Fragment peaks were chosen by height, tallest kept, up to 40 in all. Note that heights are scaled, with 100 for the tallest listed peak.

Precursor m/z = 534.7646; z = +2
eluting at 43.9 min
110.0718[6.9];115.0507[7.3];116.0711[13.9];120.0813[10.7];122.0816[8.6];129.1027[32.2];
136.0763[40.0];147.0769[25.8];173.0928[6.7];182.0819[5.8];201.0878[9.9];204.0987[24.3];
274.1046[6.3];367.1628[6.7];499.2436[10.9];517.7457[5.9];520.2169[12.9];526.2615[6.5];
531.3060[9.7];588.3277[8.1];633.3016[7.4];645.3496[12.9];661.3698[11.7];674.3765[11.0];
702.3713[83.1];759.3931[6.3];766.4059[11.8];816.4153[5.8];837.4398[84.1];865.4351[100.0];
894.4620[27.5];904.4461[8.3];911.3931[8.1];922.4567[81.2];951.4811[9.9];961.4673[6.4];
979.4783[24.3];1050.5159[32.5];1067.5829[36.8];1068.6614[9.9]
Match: FRGGLGGGYGGA - very strong, 99%
Molecular formula: C47H69N15O14
Theoretical neutral mass: 1067.5148 Da
Precursor mass error: -0.2 ppm
Share of listed intensity explained: 69%
Cleavages seen: 7 of 11
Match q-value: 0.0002
Protein: Keratin, type II cytoskeletal 8 (KRT8, P05787)
Observed mass: 1067.515 Da
Peak labels: 115.05 internal GG, 120.08 imm(F), 136.08 imm(Y), 147.08 y2, 204.10 y3, 367.16 y4, 531.31 b5, 588.33 b6, 645.35 b7, 674.38 a8, 702.37 b8, 837.44 a9, 865.44 b9, 894.46 a10, 904.45 b10-H2O, 922.46 b10, 951.48 a11, 961.47 b11-H2O, 979.48 b11
Likely co-fragmented peptide: SADYIGGSHY (2+), giving 182.08 y1, 274.10 b3, 520.22 y5, 633.30 y6, 911.39 y8

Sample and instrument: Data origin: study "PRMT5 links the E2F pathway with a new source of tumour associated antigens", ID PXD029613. Species sampled: Homo sapiens. Conditions of this sample: strain: HCT116; material: colon cancer cells. Digestion enzyme: none used. Source instrument: Orbitrap Fusion Lumos.